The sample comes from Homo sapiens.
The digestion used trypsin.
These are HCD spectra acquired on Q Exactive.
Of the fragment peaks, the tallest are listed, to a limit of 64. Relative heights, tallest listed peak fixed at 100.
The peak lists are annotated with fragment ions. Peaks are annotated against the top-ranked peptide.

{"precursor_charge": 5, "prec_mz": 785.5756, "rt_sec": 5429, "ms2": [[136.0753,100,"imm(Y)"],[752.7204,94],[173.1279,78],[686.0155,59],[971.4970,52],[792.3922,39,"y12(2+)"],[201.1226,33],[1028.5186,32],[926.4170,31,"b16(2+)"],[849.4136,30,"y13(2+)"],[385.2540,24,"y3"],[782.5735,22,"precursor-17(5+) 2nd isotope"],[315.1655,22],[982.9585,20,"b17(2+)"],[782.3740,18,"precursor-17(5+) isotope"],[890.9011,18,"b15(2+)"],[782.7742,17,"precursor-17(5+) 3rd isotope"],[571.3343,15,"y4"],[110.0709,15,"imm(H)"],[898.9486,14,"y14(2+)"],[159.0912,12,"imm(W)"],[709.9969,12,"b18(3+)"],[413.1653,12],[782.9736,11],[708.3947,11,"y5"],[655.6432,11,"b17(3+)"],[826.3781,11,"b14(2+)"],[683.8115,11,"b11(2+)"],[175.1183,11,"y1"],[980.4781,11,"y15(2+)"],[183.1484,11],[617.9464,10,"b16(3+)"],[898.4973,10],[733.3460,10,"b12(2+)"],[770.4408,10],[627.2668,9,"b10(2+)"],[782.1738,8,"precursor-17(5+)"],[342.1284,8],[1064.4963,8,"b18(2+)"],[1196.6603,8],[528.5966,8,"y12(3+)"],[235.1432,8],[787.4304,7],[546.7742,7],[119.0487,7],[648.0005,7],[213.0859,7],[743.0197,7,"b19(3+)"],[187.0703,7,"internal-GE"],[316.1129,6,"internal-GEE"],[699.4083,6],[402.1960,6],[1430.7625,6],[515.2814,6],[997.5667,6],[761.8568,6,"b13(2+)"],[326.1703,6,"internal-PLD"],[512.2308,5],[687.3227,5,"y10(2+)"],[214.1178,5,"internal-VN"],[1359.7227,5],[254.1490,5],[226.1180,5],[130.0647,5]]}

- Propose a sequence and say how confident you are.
  WTNTSHHPEYLVGEEALYVNPLDC(+57.02)YNIHWPIR - 99%

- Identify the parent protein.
  Actin-related protein 8 (ACTR8, Q9H981), residues 156 to 187.

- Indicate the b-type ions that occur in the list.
  b10, b11, b12, b13, b14, b15, b16, b17, b18 and b19.

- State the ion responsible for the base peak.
  m/z 136.0753 is due to imm(Y), that is, the immonium ion of tyrosine.

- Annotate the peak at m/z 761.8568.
  Ion: b13(2+). m/z: 761.8568. Corresponds to the first 13 residues (WTNTSHHPEYLVG), charge 2+.